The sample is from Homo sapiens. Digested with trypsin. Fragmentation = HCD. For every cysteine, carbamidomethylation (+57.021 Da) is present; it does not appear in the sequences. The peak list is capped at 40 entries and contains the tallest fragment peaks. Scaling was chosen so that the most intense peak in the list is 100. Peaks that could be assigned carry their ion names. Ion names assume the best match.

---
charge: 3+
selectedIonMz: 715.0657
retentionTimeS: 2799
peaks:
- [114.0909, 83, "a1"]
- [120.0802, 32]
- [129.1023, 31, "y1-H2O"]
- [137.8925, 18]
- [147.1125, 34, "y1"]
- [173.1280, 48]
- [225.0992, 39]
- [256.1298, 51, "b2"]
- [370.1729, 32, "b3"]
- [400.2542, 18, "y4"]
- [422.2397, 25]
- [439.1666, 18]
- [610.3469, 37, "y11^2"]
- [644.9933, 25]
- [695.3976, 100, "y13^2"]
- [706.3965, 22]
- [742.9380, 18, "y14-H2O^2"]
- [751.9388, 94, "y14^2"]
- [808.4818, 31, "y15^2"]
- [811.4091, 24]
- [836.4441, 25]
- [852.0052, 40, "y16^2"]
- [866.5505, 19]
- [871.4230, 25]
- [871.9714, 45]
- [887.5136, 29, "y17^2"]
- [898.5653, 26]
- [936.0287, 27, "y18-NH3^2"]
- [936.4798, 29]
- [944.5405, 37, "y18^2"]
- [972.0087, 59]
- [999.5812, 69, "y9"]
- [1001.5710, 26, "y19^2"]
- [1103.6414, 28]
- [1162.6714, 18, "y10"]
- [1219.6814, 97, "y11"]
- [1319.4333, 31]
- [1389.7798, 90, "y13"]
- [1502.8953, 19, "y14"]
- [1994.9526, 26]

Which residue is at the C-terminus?
Lysine (K)

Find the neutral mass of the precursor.
2142.175 Da, the result of (m/z minus 1.00728) times 3.

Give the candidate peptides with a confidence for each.
1. [Acetyl]-VNNASLIGLGYTQTLRPGVK, probability 99%

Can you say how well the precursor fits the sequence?
Since the calculated m/z is 715.0672, the error works out to -2.1 ppm.

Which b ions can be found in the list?
b2 and b3.

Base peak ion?
m/z 695.3976: y13^2, the last 13 residues (GLGYTQTLRPGVK), charge 2+.

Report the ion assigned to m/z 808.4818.
Identity of m/z 808.4818: y15^2 - the last 15 residues (LIGLGYTQTLRPGVK), charge 2+.